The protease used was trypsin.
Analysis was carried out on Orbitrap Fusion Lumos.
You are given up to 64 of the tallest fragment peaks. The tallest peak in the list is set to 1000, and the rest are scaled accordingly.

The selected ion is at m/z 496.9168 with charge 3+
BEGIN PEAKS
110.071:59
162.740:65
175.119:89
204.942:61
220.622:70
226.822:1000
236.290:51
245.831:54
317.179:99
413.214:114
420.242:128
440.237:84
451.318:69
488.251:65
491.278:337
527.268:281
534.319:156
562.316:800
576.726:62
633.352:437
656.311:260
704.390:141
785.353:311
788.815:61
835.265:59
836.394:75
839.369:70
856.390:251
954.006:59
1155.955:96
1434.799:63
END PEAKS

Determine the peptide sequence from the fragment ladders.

Precursor m/z 496.9168 at 3+ works out to 1487.729 Da neutral mass.

y ions in order from the C-terminus, measured from water plus a proton (19.018):
y1 175.119: +156.101 = R
y3 440.237: +265.118 = possibly H + Q
y4 527.268: +87.031 = S
y5 656.311: +129.043 = E
y6 785.353: +129.042 = E
y7 856.390: +71.037 = A
The last y ion falls 632.35 short of MH+, which corresponds to an unread stretch

Reading from the N-terminal end, the b series starts at a proton (1.007):
b1 420.242: +419.235 = D with the terminal +304.21
b2 491.278: +71.036 = A
b3 562.316: +71.038 = A
b4 633.352: +71.036 = A
b5 704.390: +71.038 = A

So far the sequence reads [TMTpro]-DAAAAEES(265.118 Da)R, with masses in place of the unread parts.

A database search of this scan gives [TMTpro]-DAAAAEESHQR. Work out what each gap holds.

265.118 Da is HQ, whose residues add up to 265.117.
Whole peptide: calculated 1487.729 Da, measured 1487.729.

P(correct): 99%
Fragment annotation: {"imm(H)": 110.071, "y1": 175.119, "y3^2+": 220.622, "b1": 420.242, "y3": 440.237, "b2": 491.278, "y4": 527.268, "a3": 534.319, "b3": 562.316, "b4": 633.352, "y5": 656.311, "b5": 704.390, "y6": 785.353, "y7-17": 839.369, "y7": 856.390}